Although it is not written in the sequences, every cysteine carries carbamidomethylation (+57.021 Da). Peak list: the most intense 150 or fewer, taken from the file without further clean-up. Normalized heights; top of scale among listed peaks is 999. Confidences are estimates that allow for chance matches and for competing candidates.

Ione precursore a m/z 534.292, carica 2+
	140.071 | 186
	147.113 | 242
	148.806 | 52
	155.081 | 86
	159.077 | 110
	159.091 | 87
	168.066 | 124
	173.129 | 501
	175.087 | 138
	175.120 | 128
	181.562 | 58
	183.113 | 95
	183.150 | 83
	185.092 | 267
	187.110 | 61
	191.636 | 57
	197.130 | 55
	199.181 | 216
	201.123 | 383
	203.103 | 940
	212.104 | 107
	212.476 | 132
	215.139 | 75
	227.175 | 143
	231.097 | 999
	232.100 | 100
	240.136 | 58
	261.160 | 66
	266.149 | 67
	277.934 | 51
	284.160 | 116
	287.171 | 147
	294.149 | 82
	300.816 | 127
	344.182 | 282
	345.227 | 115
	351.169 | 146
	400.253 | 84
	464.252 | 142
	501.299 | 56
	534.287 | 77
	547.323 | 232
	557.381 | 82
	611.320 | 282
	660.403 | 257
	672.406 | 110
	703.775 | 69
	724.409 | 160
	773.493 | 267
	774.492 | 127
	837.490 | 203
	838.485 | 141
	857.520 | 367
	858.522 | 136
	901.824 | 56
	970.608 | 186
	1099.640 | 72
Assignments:
231.097  b2+
203.103  a2+
611.320  y5+
344.182  b3+
773.493  y7-CH4SO+
660.403  y6-CH4SO+
147.113  y1+
547.323  y5-CH4SO+
837.490  y7+
724.409  y6+
287.171  y3-CH4SO+
351.169  y3+
464.252  y4+
774.492  y7-CH4SO+ 13C
232.100  b2+ 13C
400.253  y4-CH4SO+
294.149  y2+
Likeliest peptide: TELLFLGM(+15.99)K
Confidence: firm
Mods: oxidation on M8
Molecular formula: C49H82N10O14S
Calculated mass: 1066.5733 Da
Intensity explained: 48%
Backbone bonds with an ion: 7 of 8
Organism: Rattus norvegicus
Neutral mass: 1066.569 Da
Probable co-eluting peptide: VTTVTEIGKDVIGLR, 3+, precursor 534.31. Ions: y1+ 175.120, b2+ 201.123, y3+ 345.227, y5+ 557.381, y6+ 672.406, y8+ 857.520, y9+ 970.608, y10+ 1099.640

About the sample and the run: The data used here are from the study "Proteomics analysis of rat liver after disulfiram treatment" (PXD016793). Sample organism: Rattus norvegicus. The peptides result from digestion with trypsin. The spectra come from Q Exactive, and fragmentation was by HCD.